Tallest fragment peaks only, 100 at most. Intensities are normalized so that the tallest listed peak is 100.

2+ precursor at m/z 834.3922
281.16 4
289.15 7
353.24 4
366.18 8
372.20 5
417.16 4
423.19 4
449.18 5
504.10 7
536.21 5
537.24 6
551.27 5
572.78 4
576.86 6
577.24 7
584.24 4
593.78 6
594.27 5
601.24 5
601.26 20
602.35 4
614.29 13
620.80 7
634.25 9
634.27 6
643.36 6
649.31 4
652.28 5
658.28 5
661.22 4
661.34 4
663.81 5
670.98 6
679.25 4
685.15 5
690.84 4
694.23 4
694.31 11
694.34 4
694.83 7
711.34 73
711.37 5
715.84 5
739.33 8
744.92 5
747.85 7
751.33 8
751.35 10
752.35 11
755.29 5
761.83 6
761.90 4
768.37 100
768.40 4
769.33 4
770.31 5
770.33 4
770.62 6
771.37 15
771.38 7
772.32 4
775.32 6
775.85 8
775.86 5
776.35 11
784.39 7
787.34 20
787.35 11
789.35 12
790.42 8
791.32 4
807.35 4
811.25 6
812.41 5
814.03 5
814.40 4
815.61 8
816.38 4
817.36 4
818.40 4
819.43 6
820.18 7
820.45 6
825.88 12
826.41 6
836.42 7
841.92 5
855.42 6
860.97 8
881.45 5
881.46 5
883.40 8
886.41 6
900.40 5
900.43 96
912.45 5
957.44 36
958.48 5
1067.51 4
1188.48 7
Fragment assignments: 289.15 is y3; 614.29 is y6; 711.34 is y7; 768.37 is y8; 881.45 is y9; 1067.51 is y10; 601.26 is b5; 787.34 is b6; 900.43 is b7; 957.44 is b8; 775.85 is b14++; 694.31 is y7-NH3; 751.33 is y8-NH3; 584.24 is b5-NH3; 769.33 is b6-H2O; 770.31 is b6-NH3; 883.40 is b7-NH3; 825.88 is parent-NH3++; 366.18 is int GPPN; 770.33 is b6-H2O M+1; 776.35 is b14++ M+1
Likeliest peptide: KDQNDWIGPPNNNGV
ID confidence: very high
Could also be: none
Modifications: none
Matched intensity: 50%
Cleavages seen: 7 of 14

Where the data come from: Origin (species): Mus musculus. Conditions of this sample: material: pancreas; extract: endogenous peptide extract. Digestion enzyme: none used. The experiment used timsTOF HT as its mass spectrometer.